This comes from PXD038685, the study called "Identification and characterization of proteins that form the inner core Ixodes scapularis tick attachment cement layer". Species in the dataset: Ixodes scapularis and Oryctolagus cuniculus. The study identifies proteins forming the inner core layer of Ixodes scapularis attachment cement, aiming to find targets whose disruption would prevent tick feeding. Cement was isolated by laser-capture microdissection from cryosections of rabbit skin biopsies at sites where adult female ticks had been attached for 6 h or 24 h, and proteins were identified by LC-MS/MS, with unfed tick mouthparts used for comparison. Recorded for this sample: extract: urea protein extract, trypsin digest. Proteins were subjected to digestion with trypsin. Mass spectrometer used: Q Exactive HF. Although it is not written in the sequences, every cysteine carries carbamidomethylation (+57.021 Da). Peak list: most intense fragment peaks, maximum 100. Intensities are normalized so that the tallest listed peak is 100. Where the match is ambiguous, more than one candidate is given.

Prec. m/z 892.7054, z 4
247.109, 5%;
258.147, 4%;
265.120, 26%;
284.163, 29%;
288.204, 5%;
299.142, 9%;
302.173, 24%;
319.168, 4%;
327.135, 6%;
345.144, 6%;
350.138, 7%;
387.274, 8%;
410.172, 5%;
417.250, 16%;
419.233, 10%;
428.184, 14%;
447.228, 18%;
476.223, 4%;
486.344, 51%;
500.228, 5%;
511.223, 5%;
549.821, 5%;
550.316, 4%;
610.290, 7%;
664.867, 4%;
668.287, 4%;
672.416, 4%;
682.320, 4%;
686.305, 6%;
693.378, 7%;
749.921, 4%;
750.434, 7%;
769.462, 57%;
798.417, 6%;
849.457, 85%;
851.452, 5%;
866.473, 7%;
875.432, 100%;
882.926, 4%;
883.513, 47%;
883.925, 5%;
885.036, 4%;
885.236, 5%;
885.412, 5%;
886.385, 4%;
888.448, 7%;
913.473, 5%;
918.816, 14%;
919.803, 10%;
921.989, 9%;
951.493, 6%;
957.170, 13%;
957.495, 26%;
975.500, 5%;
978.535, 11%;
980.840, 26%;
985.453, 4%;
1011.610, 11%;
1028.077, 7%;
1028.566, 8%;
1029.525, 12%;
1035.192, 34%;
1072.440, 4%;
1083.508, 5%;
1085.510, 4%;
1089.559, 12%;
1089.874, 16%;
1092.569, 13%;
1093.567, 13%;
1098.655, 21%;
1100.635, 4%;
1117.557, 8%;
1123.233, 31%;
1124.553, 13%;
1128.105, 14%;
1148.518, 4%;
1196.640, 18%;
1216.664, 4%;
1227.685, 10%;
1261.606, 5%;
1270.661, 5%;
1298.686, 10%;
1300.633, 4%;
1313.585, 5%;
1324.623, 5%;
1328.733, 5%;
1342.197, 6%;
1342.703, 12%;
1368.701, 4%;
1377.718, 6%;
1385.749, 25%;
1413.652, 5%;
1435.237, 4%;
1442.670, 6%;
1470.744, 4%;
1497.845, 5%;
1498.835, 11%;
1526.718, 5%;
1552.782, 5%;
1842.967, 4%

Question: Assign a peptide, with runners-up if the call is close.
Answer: TVTYYADASGFHAEVITNELGTESKNPADVVIR
Chance of being right: 0.99

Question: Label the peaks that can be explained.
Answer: 247.109 is internal TY-H2O; 265.120 is internal TY; 284.163 is b3-H2O; 288.204 is y2; 299.142 is internal YY-CO; 302.173 is b3; 327.135 is internal YY; 345.144 is internal TNE; 350.138 is internal YAD; 387.274 is y3; 410.172 is internal TYY-H2O; 428.184 is internal TYY; 447.228 is b4-H2O; 486.344 is y4; 549.821 is y10 2+; 610.290 is b5-H2O; 664.867 is y12 2+; 672.416 is y6; 693.378 is y13 2+; 749.921 is y14 2+; 769.462 is y7; 866.473 is y8-NH3; 883.513 is y8; 885.412 is b8; 888.448 is p-NH3 4+; 913.473 is y17-NH3 2+; 918.816 is y26 3+; 921.989 is y17 2+; 957.170 is y27 3+; 978.535 is y18 2+; 980.840 is y28 3+; 1011.610 is y9; 1028.077 is y19 2+; 1035.192 is y29 3+; 1083.508 is b20-NH3 2+; 1089.559 is y30 3+; 1098.655 is y10; 1123.233 is y31 3+; 1128.105 is y21 2+; 1196.640 is y22 2+; 1227.685 is y11; 1298.686 is y24 2+; 1313.585 is b12; 1328.733 is y12; 1342.197 is y25 2+; 1342.703 is y25 2+ isotope; 1368.701 is y13-NH3; 1377.718 is y26 2+; 1385.749 is y13; 1435.237 is y27 2+; 1470.744 is y28 2+; 1498.835 is y14; 1842.967 is y17

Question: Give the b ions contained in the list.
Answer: b3, b8 and b12.

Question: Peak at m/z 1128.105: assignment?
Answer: Ion: y21 2+. m/z: 1128.105. Corresponds to the last 21 residues (AEVITNELGTESKNPADVVIR), charge 2+.

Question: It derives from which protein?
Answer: Cuticular protein, putative (IscW_ISCW008454, B7PRE4, Ixodes scapularis), residues 70 to 102.

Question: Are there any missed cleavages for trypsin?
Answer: Missed cleavages: 1; C-terminal to K25.